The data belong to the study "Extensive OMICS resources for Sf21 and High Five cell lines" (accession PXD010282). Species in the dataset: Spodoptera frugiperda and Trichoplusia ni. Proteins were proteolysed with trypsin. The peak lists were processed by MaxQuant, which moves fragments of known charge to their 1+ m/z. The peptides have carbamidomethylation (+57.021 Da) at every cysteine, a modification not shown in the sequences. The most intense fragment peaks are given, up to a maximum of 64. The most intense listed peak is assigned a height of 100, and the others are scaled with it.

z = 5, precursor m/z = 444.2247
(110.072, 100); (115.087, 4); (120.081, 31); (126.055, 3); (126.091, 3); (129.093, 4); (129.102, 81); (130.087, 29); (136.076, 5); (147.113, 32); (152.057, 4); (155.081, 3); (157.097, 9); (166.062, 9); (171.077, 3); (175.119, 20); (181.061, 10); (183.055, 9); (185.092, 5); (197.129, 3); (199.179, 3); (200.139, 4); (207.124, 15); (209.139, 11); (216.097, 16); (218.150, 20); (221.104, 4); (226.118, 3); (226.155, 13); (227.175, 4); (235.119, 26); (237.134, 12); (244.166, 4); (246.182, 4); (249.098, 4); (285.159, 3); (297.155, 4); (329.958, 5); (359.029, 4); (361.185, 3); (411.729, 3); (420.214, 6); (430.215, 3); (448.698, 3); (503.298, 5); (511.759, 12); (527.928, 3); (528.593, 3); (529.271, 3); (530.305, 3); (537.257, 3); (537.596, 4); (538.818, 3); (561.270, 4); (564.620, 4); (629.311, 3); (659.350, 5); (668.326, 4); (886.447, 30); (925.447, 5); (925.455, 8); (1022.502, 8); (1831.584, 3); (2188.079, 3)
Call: SQSPKPQAHPHPHEEHFVK
Match probability: 90%
Elemental formula: C99H145N31O28
Precursor error: -0.2 ppm
Intensity explained: 51%
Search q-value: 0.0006
From protein: BAG domain-containing protein Samui isoform X2 (LOC118264804, A0A9R0CY41)
Neutral mass: 2216.087 Da
Stretches of unproven order: S1-Q2, S3-H11, H13-E14
Ions assigned:
(110.072, 100) [Imm-H]; (115.087, 4) [none]; (120.081, 31) [Imm-F]; (126.055, 3) [none]; (126.091, 3) [none]; (129.093, 4) [none]; (129.102, 81) [y_1-H2O]; (130.087, 29) [y_1-NH3]; (136.076, 5) [none]; (147.113, 32) [y_1]; (152.057, 4) [none]; (155.081, 3) [none]; (157.097, 9) [none]; (166.062, 9) [none]; (171.077, 3) [none]; (175.119, 20) [none]; (181.061, 10) [none]; (183.055, 9) [none]; (185.092, 5) [none]; (197.129, 3) [y_3 2+]; (199.179, 3) [none]; (200.139, 4) [none]; (207.124, 15) [none]; (209.139, 11) [none]; (216.097, 16) [b_2]; (218.150, 20) [none]; (221.104, 4) [none]; (226.118, 3) [none]; (226.155, 13) [none]; (227.175, 4) [none]; (235.119, 26) [none]; (237.134, 12) [none]; (244.166, 4) [none]; (246.182, 4) [y_2]; (249.098, 4) [none]; (285.159, 3) [none]; (297.155, 4) [internal-PQA]; (329.958, 5) [none]; (359.029, 4) [none]; (361.185, 3) [none]; (411.729, 3) [none]; (420.214, 6) [none]; (430.215, 3) [none]; (448.698, 3) [none]; (503.298, 5) [none]; (511.759, 12) [y_8 2+]; (527.928, 3) [none]; (528.593, 3) [none]; (529.271, 3) [none]; (530.305, 3) [y_4]; (537.257, 3) [none]; (537.596, 4) [none]; (538.818, 3) [none]; (561.270, 4) [none]; (564.620, 4) [none]; (629.311, 3) [none]; (659.350, 5) [y_5]; (668.326, 4) [internal-PQAHPH]; (886.447, 30) [none]; (925.447, 5) [none]; (925.455, 8) [y_7]; (1022.502, 8) [y_8]; (1831.584, 3) [none]; (2188.079, 3) [none]